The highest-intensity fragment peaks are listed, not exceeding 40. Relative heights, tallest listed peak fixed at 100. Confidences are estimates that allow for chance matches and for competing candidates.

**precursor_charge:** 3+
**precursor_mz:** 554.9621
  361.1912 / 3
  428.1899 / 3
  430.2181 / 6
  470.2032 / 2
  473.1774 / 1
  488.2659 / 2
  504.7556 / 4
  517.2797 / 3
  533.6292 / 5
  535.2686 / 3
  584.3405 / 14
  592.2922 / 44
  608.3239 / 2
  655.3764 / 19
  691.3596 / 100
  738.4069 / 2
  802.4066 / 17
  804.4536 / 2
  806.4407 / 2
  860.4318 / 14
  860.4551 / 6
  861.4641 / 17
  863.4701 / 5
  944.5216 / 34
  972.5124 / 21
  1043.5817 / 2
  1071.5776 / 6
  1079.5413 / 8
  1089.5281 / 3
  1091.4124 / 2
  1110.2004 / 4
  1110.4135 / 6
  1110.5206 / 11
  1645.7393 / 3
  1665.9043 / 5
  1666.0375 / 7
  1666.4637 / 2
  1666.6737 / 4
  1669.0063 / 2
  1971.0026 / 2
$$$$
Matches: {"KADIGVAM(ox)GIVGSDVSK": 0.99}
Molecular formula: C70H123N19O25S; Theoretical neutral mass: 1661.8658 Da; Matched intensity: 77%; Bond coverage: 8 of 16; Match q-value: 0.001; Source protein: Sodium/potassium-transporting ATPase subunit alpha-1 (Atp1a1, Q8VDN2); Protein positions: 727-743; Organism: Mus musculus; Neutral mass: 1661.864 Da; Residues whose order the peaks leave open: K1-V6, D14-K17
Explained peaks: 535.2686 y(5); 592.2922 y(6); 691.3596 y(7); 804.4536 y(8); 861.4641 y(9); 504.7556 y(10) 2+; 1079.5413 y(11); 584.3405 b(6); 655.3764 b(7); 802.4066 b(8); 430.2181 b(9) 2+; 972.5124 b(10); 1071.5776 b(11); 608.3239 b(13) 2+; 738.4069 b(8)-CH4SO; 944.5216 a(10); 1043.5817 a(11); 533.6292 precursor-CH4SO 3+

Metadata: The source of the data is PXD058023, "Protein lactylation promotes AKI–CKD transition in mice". The sample material stems from Mus musculus. The study asks whether protein lactylation drives the transition from acute kidney injury to chronic kidney disease in mice. Severe and moderate ischemic AKI models (35 or 25 min bilateral renal ischemia) were compared, and the lactylome of kidney tissue was profiled over time after injury. Recorded for this sample: material: kidney. Proteolysis: trypsin. What were the spectra measured on? timsTOF Pro. Fragments with a clear isotope pattern were recalculated as singly charged ions.